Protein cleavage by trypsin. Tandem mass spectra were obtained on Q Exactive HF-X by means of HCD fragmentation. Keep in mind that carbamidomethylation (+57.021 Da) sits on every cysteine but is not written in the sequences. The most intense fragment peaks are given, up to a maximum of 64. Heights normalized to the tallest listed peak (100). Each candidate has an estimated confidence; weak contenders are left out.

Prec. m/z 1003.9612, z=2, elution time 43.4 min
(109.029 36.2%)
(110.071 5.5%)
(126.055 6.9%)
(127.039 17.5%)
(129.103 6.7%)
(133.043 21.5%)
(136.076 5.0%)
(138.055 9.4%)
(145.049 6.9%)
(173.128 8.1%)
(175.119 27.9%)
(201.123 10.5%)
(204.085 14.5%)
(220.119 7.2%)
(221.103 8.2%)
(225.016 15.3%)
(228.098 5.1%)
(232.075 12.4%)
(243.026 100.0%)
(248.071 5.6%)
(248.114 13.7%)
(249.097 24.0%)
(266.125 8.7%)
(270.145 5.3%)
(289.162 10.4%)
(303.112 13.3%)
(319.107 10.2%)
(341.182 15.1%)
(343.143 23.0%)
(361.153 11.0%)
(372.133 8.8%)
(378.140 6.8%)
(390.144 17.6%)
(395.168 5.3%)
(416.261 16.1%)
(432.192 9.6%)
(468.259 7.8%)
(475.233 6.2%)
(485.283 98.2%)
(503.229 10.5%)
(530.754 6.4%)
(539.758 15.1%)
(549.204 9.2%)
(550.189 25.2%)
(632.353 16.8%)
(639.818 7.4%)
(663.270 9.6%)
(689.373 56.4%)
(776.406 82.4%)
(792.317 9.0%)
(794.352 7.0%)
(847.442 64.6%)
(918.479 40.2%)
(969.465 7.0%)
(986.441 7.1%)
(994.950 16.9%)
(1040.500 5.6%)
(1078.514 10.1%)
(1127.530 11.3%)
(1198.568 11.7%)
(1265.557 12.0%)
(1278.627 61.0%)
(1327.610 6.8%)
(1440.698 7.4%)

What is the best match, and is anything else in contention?
1. QHEGDLEASASSTYDLQR | 99%

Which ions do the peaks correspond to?
175.119 (y1+), 416.261 (y3+), 969.465 (y8+), 1040.500 (y9+), 1127.530 (y10+), 1198.568 (y11+), 1327.610 (y12+), 1440.698 (y13+), 266.125 (b2+), 395.168 (b3+), 248.114 (b2-H2O+), 249.097 (b2-NH3+), 378.140 (b3-NH3+), 549.204 (b5-H2O+), 550.189 (b5-NH3+), 663.270 (b6-NH3+), 792.317 (b7-NH3+), 994.950 (parent-H2O++), 110.071 (imm(H)), 136.076 (imm(Y))

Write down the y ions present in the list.
y1, y3, y8, y9, y10, y11, y12 and y13.